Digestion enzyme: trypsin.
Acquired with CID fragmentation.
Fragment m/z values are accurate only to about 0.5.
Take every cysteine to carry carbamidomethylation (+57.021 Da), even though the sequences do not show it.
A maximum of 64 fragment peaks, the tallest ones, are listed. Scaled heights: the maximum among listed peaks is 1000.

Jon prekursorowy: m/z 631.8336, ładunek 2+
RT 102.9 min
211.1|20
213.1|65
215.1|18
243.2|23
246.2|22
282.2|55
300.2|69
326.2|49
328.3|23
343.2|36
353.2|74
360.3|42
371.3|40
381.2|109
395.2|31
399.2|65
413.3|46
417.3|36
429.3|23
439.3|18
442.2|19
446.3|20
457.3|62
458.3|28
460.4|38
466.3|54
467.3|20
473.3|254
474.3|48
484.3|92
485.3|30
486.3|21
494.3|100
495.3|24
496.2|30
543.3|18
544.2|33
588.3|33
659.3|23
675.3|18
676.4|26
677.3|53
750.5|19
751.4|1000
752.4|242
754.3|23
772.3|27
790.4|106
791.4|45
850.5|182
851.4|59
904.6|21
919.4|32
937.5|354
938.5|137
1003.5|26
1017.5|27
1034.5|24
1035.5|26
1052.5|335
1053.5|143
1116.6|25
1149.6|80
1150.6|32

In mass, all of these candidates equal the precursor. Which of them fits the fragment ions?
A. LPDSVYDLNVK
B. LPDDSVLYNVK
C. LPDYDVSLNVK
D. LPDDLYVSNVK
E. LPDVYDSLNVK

It is A, LPDSVYDLNVK. Count of matched b and y ions: 16 for A, 9 for B, 12 for C, 9 for D and 13 for E.

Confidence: very high, 99%
Peak annotations: y6 at 751.4, y8 at 937.5, y9 at 1052.5, y4 at 473.3, y6 M+1 at 752.4, y7 at 850.5, y9 M+1 at 1053.5, y8 M+1 at 938.5, b7 at 790.4, b5-H2O at 494.3, a5 at 484.3, y10 at 1149.6, y7 M+1 at 851.4, b3 at 326.2, y4 M+1 at 474.3, b4 at 413.3, b7 M+1 at 791.4, y3 at 360.3, y3-NH3 at 343.2, y5 at 588.3, y10 M+1 at 1150.6, y8-H2O at 919.4, b4-H2O at 395.2, b9 at 1017.5, b7-H2O at 772.3, y9-NH3 at 1035.5, b10 at 1116.6, y9-H2O at 1034.5, b5-H2O M+1 at 495.3, y2 at 246.2, b2 at 211.1, b6 at 675.3